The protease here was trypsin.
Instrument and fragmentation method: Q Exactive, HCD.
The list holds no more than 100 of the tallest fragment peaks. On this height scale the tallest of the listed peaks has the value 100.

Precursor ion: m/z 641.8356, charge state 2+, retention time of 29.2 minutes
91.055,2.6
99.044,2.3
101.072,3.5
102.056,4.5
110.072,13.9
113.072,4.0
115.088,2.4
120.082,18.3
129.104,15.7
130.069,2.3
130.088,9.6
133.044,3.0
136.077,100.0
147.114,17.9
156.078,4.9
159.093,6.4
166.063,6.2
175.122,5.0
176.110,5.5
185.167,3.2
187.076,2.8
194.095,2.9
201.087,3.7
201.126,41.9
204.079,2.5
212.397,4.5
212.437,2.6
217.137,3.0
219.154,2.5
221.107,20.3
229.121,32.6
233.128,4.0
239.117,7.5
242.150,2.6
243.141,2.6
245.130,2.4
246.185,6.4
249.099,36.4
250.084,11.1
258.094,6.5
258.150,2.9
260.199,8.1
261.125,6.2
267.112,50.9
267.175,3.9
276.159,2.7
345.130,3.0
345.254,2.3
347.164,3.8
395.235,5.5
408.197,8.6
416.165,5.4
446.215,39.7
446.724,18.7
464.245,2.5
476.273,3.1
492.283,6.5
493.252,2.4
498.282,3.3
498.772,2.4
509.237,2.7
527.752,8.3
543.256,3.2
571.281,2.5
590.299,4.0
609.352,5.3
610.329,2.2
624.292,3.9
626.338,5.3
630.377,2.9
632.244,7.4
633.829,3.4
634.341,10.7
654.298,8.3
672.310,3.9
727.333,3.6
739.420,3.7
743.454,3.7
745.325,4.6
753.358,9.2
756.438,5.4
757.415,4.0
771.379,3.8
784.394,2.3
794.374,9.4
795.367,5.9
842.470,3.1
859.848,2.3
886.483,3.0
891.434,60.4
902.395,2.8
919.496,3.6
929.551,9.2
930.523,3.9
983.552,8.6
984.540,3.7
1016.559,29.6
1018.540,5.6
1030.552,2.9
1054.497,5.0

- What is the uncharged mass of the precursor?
  Multiplying (m/z − 1.00728) by 2 gives a neutral mass of 1281.657 Da.

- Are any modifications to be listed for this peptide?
  None.

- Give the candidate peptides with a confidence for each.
  EHPYFYTVVK
Estimated confidence: 99%
Other candidates: -

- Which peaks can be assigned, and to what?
  147.114 = y1 | 246.185 = y2 | 345.254 = y3 | 756.438 = y6 | 919.496 = y7 | 1016.559 = y8 | 267.112 = b2 | 129.104 = y1-18 | 130.088 = y1-17 | 739.420 = y6-17 | 249.099 = b2-18 | 102.056 = a1 | 239.117 = a2 | 408.197 = int PYF | 672.310 = int PYFYT | 771.379 = int PYFYTV | 110.072 = H immonium | 120.082 = F immonium | 136.077 = Y immonium

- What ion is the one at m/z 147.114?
  m/z 147.114 is identified as y1, representing the last residue (K), charge 1+.

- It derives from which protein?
  Casein kinase II subunit alpha (CSNK2A1, P68400), residues 320 to 329; the same sequence is also encoded elsewhere (other genes: 1).

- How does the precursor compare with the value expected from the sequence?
  By calculation the m/z is 641.8270, which means an error of +13.5 ppm.